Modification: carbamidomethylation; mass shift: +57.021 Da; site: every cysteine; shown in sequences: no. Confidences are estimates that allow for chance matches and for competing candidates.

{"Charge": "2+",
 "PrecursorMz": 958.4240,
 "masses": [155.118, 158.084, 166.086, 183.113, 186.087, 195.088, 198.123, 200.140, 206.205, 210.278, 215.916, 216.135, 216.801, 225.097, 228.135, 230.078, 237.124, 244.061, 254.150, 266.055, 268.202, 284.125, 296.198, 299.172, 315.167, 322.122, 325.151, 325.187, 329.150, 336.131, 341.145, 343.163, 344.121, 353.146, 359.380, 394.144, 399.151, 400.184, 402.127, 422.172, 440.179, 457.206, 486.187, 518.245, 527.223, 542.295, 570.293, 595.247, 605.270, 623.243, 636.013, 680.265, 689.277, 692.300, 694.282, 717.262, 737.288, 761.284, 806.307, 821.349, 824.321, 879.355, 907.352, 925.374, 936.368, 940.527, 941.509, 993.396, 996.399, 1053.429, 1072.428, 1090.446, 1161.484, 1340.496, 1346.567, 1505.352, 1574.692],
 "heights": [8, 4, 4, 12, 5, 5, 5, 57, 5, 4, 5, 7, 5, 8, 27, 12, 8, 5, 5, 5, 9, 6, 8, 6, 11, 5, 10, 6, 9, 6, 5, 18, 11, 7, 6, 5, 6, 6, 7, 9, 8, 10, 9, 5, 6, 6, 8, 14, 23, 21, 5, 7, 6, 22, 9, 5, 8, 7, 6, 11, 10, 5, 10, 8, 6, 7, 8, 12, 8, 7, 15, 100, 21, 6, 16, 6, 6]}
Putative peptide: NIDGGIGQAPGDESHGGSTF
Conf.: very strong, 99%
Mods: none
Elemental formula: C79H118N24O32
Share of listed intensity explained: 58%
Bonds covered: 13 of 19
Protein match: Geranylgeranyl transferase type-1 subunit beta (CELE_Y48E1B.3, O18197)
Residues: 201-220
Protein's organism: Caenorhabditis elegans
Peaks accounted for: 1090.446 = y11, 200.140 = a2, 228.135 = b2, 605.270 = y6, 692.300 = y7, 1161.484 = y12, 623.243 = int(PGDESH), 343.163 = b3, 1346.567 = y14, 1072.428 = y11-H2O, 993.396 = y10, 230.078 = int(DGG), 821.349 = y8, 315.167 = a3, 457.206 = b5, 325.151 = b3-H2O, 486.187 = int(PGDES), 225.097 = int(SH), 570.293 = b6, 440.179 = b5-NH3, 299.172 = int(IGQ), 542.295 = a6, 399.151 = int(PGDE), 936.368 = y9, 400.184 = b4, 186.087 = int(GQ), 195.088 = int(HG), 341.145 = int(APGD), 166.086 = y1

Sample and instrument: Species: Caenorhabditis elegans. The sample: strain: syp-4::ha(ie29); gfp::cosa-1(meIs8); genotype: HA-tagged SYP-4, GFP-tagged COSA-1; material: meiotic nuclei from germline; time: young adult (48 hours after L1); medium: peptone-enriched nematode growth medium with E. coli OP50; treatment: bait: anti-HA antibody (SYP-4::HA); extract: anti-HA immunoprecipitation, in-gel digestion. Digested with chymotrypsin.